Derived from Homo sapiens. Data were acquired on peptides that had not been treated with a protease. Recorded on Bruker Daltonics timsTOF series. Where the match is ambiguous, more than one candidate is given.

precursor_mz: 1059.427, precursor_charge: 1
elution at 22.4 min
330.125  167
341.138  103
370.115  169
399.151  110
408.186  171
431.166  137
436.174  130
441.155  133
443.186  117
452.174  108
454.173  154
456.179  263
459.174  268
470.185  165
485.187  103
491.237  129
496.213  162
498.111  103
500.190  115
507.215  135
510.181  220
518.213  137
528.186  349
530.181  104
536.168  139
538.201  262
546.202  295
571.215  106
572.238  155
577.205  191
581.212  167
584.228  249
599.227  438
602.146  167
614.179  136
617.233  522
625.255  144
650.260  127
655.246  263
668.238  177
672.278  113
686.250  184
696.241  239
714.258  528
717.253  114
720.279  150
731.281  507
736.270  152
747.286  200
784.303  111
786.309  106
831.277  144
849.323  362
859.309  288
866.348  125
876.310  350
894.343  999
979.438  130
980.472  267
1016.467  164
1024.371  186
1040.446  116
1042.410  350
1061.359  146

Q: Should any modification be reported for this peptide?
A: The answer is no.

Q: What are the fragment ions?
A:
443.19: y3
672.28: y6
459.17: b4
546.20: b5
617.23: b6
731.28: b7
894.34: b8
496.21: y4-H2O
584.23: y5-NH3
655.25: y6-NH3
784.30: y7-NH3
441.16: b4-H2O
528.19: b5-H2O
599.23: b6-H2O
714.26: b7-NH3
876.31: b8-H2O
518.21: a5
866.35: a8
1042.41: precursor-NH3
330.13: int EEA
436.17: int SANY

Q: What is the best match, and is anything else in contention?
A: EEEASANYF, probability 99%

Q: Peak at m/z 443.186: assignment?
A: The peak at m/z 443.186 belongs to y3, i.e. the last 3 residues (NYF), charge 1+.

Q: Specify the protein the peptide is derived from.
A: Pre-mRNA-splicing factor RBM22 (RBM22, Q9NW64), residues 342 to 350.

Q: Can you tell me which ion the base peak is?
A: The peak at m/z 894.343 is the ion b8, which here means the first 8 residues (EEEASANY), charge 1+.

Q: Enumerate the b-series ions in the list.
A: b4, b5, b6, b7 and b8.